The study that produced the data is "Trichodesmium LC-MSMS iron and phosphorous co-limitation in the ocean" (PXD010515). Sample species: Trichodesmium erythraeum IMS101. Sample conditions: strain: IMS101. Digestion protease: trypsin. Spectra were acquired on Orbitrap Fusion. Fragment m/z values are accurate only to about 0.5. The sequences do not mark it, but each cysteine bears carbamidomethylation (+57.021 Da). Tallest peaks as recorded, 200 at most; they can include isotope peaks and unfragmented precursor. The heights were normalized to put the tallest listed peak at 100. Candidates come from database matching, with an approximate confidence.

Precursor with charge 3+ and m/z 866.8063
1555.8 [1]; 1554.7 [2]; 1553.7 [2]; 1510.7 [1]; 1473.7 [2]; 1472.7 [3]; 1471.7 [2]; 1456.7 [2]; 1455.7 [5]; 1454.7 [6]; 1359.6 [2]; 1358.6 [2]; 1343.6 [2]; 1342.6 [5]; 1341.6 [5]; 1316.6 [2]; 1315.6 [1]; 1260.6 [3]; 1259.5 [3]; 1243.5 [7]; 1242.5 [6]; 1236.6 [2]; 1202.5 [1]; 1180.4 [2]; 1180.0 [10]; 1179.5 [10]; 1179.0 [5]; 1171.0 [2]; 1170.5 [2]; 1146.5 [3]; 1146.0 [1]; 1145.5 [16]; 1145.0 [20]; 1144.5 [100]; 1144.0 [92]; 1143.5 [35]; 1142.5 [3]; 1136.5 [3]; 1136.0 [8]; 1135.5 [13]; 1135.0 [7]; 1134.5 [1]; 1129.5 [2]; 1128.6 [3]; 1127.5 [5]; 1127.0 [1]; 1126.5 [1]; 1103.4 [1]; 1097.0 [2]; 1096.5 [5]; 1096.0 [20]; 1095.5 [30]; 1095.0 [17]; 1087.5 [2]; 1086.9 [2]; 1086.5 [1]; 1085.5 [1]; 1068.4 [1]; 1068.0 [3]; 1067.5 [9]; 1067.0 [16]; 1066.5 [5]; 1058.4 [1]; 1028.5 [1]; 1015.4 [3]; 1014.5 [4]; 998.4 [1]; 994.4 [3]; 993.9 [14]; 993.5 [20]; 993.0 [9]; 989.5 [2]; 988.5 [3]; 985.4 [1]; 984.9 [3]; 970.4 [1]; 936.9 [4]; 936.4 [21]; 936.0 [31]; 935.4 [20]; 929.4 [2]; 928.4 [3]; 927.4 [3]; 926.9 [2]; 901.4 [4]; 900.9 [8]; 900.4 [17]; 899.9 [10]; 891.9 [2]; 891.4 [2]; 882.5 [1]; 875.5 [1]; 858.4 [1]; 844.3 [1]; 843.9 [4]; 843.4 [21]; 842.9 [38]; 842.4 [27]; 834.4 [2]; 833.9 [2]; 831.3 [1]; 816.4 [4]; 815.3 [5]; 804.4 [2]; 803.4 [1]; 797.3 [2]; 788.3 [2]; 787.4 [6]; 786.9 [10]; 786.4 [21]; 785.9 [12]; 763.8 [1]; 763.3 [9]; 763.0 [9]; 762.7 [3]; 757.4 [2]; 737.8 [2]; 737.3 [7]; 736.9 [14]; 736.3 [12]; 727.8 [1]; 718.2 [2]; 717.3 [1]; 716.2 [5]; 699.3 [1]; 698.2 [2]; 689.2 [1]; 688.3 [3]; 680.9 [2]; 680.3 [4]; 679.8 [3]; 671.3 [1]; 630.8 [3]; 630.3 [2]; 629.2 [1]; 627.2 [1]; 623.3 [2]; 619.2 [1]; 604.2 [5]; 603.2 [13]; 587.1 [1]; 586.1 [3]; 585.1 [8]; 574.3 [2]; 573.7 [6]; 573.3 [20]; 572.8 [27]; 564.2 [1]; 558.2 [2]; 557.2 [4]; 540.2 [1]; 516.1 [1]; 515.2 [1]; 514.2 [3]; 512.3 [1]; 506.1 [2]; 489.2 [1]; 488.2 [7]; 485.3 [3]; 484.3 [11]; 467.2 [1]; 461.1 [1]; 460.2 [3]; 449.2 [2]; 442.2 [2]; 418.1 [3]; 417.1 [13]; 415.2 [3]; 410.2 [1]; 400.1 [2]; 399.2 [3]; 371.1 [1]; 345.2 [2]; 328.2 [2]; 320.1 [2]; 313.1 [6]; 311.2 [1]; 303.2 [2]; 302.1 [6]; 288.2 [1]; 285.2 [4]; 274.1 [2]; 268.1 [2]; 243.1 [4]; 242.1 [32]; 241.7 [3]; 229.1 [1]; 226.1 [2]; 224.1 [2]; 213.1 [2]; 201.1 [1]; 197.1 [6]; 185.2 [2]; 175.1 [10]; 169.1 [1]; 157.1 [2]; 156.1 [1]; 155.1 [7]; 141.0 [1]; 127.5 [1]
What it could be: {"GAIAPGFDADLVLVDLNNYRPVLR": "99%"}
Chemical formula: C118H188N32O34; Monoisotopic mass: 2597.3966 Da; Error: +0.2 ppm; Cleavages seen: 14 of 23; From protein: Dihydroorotase, multifunctional complex type (Tery_2177, Q113B6); Residues: 368-391
Identified fragments: y9 at 1144.5; y20(2+) at 1144.0; y14(2+) at 842.9; b3 at 242.1; y16(2+) at 936.0; y19(2+) at 1095.5; y9(2+) at 572.8; y17(2+) at 993.5; y18(2+) at 1067.0; y12(2+) at 736.9; y13(2+) at 785.9; y4 at 484.3; y1 at 175.1; y15(2+) at 899.9; y21(2+) at 1179.5; y20(3+) at 763.0; b4 at 313.1; b15 at 1454.7; b15 isotope at 1455.7; b12 at 1127.5; y8-NH3 at 1014.5; y4 isotope at 485.3; b12 isotope at 1128.6; y8-NH3 isotope at 1015.4; y10 at 1259.5; y10 isotope at 1260.6; b3-H2O at 224.1